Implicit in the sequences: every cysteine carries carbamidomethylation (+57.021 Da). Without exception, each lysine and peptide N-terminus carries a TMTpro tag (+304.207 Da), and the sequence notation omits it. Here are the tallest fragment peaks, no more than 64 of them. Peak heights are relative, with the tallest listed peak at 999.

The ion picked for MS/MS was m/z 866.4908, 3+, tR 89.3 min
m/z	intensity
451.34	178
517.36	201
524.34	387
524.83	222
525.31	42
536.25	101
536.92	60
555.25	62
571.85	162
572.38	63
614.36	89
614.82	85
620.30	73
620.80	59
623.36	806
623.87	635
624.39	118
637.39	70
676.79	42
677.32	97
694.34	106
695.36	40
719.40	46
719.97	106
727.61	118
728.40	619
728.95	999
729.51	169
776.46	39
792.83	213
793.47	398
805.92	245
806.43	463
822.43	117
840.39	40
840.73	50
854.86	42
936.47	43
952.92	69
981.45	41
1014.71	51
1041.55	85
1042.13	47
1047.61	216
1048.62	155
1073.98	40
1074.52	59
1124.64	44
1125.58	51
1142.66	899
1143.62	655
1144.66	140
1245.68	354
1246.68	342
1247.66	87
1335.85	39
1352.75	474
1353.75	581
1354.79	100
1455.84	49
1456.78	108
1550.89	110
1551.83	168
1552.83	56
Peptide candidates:
* LVPIGDDGAPLPTPQQGWK: firm
Calculated monoisotopic mass: 2596.4510 Da
Matched intensity: 54%
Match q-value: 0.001
From protein: non-specific serine/threonine protein kinase (KY5_2389c, A0A291Q7F2)
Order taken from the database: L1-V2, G5-D7, G8-A9, P10-L11, P12-T13, P14-Q15
Interpreted peaks: y1 at 451.34 | b2 at 517.36 | y6++ at 524.34 | b9++ at 571.85 | b3 at 614.36 | y8++ at 623.36 | y2 at 637.39 | b11++ or y3-NH3 at 677.32 | y3 at 694.34 | y3 13C at 695.36 | y10-H2O++ at 719.40 | b4 at 727.61 | y10++ at 728.40 | y12++ at 792.83 | y4 at 822.43 | y15++ at 936.47 | b7 at 1014.71 | y17++ at 1041.55 | y6 at 1047.61 | y6 13C at 1048.62 | b9-H2O at 1124.64 | b9 at 1142.66 | b9 13C at 1143.62 | y8 at 1245.68 | y8 13C at 1246.68 | b11 at 1352.75 | y10 at 1455.84 | b13 at 1550.89

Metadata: Material from Streptomyces formicae was analysed. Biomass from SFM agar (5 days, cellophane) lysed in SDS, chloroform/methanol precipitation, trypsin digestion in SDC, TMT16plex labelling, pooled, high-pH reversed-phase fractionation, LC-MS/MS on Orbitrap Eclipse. The sample: material: whole-cell biomass; medium: SFM agar; time: 5 days growth. Proteins were digested with trypsin. Instrument: Orbitrap Eclipse; fragmentation: CID. Fragment masses are of low resolution, good to about 0.5 m/z.